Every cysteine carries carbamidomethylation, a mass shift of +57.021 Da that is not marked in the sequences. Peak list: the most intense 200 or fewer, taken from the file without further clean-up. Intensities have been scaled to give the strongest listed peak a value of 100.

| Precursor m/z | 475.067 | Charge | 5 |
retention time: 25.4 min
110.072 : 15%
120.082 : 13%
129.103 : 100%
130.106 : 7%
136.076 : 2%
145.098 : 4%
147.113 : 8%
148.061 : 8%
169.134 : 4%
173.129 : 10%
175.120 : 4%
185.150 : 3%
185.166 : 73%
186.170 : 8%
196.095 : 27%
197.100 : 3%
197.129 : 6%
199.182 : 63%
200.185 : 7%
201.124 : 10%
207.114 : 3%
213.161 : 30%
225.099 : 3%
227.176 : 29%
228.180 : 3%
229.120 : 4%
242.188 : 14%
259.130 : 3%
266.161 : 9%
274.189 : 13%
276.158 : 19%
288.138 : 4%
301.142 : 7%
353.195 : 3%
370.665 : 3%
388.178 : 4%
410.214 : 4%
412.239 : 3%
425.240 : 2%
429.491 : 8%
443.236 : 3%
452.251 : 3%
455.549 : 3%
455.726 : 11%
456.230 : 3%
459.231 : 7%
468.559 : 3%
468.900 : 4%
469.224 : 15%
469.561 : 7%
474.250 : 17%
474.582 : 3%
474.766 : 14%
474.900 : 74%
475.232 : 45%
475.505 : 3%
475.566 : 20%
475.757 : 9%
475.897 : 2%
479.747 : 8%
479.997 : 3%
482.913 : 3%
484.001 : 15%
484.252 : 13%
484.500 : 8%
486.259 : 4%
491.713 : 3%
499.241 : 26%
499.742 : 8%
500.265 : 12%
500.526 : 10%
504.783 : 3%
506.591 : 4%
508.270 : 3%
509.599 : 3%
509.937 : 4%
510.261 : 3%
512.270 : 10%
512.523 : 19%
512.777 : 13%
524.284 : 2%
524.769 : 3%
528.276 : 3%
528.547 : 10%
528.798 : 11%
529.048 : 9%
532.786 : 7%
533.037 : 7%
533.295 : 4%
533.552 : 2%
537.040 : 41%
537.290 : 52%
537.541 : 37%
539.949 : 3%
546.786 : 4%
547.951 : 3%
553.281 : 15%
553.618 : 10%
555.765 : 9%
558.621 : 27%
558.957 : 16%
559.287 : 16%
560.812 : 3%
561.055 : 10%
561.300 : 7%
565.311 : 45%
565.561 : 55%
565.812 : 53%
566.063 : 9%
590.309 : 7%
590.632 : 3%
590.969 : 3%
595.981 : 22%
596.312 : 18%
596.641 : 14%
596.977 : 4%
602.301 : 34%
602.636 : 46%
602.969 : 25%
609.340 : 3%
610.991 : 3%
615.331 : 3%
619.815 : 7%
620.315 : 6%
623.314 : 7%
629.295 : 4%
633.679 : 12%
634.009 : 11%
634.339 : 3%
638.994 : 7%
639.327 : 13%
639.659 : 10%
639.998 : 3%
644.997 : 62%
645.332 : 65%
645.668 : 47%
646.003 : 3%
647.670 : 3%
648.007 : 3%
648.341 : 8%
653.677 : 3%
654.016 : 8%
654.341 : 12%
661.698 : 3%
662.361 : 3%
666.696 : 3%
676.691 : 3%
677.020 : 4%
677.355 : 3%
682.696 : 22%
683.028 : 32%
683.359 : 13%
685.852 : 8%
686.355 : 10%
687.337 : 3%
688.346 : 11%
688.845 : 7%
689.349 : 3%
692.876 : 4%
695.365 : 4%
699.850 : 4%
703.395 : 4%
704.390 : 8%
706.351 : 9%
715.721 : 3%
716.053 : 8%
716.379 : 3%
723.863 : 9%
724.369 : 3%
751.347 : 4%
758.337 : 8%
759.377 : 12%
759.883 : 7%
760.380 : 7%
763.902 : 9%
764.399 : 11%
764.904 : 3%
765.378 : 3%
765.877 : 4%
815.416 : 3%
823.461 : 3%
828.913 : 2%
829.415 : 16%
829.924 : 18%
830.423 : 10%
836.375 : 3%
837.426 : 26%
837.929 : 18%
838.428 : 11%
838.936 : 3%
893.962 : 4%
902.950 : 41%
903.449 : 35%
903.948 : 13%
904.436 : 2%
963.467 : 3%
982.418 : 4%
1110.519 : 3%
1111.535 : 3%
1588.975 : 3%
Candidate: ILVIKMGVAAHKKSHEESHKE (0.99)
Calculated monoisotopic mass: 2370.2842 Da
Matched intensity: 35%
Source protein: Protein S100-A8 (S100A8, P05109)
Residues: 73-93
Taxon: Homo sapiens
Measured neutral mass: 2370.299 Da
Ions assigned: 148.061 y1 | 276.158 y2 | 207.114 y3(2+) | 629.295 y5 | 758.337 y6 | 491.713 y8(2+) | 1110.519 y9 | 555.765 y9(2+) | 619.815 y10(2+) | 688.346 y11(2+) | 459.231 y11(3+) | 723.863 y12(2+) | 482.913 y12(3+) | 759.377 y13(2+) | 506.591 y13(3+) | 837.426 y15(2+) | 558.621 y15(3+) | 902.950 y16(2+) | 602.301 y16(3+) | 644.997 y17(3+) | 682.696 y18(3+) | 715.721 y19(3+) | 227.176 b2 | 259.130 y2-NH3 | 370.665 y6-H2O(2+) | 828.913 y15-NH3(2+) | 199.182 a2 | 288.138 internal MGV | 353.195 internal KSH | 110.072 imm(H) | 200.185 a2 13C | 228.180 b2 13C | 558.957 y15(3+) 13C | 559.287 y15(3+) 13C2 | 602.636 y16(3+) 13C | 602.969 y16(3+) 13C2 | 620.315 y10(2+) 13C | 645.332 y17(3+) 13C | 645.668 y17(3+) 13C2 | 646.003 y17(3+) 13C3 | 683.028 y18(3+) 13C | 683.359 y18(3+) 13C2 | 688.845 y11(2+) 13C | 689.349 y11(2+) 13C2 | 724.369 y12(2+) 13C | 759.883 y13(2+) 13C | 760.380 y13(2+) 13C2 | 837.929 y15(2+) 13C | 838.428 y15(2+) 13C2 | 838.936 y15(2+) 13C3 | 903.449 y16(2+) 13C | 903.948 y16(2+) 13C2

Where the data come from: Taxonomy: Homo sapiens. Note that fragmentation was by HCD.